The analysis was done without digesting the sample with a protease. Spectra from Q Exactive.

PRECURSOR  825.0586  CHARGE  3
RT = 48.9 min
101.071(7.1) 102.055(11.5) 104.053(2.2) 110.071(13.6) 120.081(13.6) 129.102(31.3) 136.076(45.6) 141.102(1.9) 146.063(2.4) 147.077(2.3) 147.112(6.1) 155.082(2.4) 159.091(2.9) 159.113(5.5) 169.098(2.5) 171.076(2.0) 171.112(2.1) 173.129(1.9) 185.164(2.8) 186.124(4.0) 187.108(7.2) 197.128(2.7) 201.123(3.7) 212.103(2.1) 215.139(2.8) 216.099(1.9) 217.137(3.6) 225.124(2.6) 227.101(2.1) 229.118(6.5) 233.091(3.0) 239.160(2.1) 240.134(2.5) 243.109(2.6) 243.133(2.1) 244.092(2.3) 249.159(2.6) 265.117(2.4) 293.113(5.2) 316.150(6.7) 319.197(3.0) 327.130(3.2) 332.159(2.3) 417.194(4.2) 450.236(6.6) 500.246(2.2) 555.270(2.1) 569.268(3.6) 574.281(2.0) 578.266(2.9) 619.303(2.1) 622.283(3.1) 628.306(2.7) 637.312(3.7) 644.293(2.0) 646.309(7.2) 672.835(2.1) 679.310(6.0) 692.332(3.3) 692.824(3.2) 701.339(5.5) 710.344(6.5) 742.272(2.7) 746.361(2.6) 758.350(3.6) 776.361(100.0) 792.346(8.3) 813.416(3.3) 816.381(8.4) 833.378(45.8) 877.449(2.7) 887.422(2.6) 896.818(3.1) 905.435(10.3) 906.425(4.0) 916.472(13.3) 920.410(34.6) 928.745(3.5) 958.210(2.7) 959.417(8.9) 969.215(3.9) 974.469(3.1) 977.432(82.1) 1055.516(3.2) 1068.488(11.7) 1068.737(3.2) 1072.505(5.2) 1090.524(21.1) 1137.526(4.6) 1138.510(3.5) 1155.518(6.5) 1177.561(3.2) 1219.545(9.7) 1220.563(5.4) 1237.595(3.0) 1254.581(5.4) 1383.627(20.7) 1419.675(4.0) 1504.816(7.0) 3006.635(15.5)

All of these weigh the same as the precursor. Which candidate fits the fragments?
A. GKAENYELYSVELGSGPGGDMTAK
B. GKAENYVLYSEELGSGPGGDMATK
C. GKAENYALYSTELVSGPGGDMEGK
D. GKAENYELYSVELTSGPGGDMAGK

Candidate A.

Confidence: 99%
Peak labels: y1 +K = 147.11 | y3 +TA = 319.20 | y4 +M = 450.24 | y6 +GD = 622.28 | y7 +G = 679.31 | y8 +P = 776.36 | y9 +G = 833.38 | y9++ = 417.19 | y10 +S = 920.41 | y11 +G = 977.43 | y12 +L = 1090.52 | y13 +E = 1219.55 | b2 +GK = 186.12 | b5 +AEN = 500.25 | b6++ +Y = 332.16 | b7 +E = 792.35 | b8 +L = 905.44 | b9 +Y = 1068.49 | b10 +S = 1155.52 | b10++ = 578.27 | b11 +V = 1254.58 | b12 +E = 1383.63 | b12++ = 692.33 | y1-H2O = 129.10 | y2-NH3 = 201.12 | y8-H2O = 758.35 | y11-H2O = 959.42 | y12-H2O = 1072.51 | b2-NH3 = 169.10 | b3-NH3 = 240.13 | b3-H2O++ = 120.08 | b8-H2O = 887.42 | b10-H2O = 1137.53 | b10-NH3 = 1138.51 | b10-H2O++ = 569.27 | GP internal = 155.08 | SV-CO internal = 159.11 | LG internal = 171.11 | SV internal = 187.11 | GPG internal = 212.10 | EL-CO internal = 215.14 | EN-CO internal = 216.10 | EL-H2O internal = 225.12 | VE internal = 229.12 | EL internal = 243.13 | EN internal = 244.09 | YE-CO internal = 265.12 | YE internal = 293.11 | SVE internal = 316.15 | PGGD internal = 327.13 | immonium E = 102.06 | immonium M = 104.05 | immonium Y = 136.08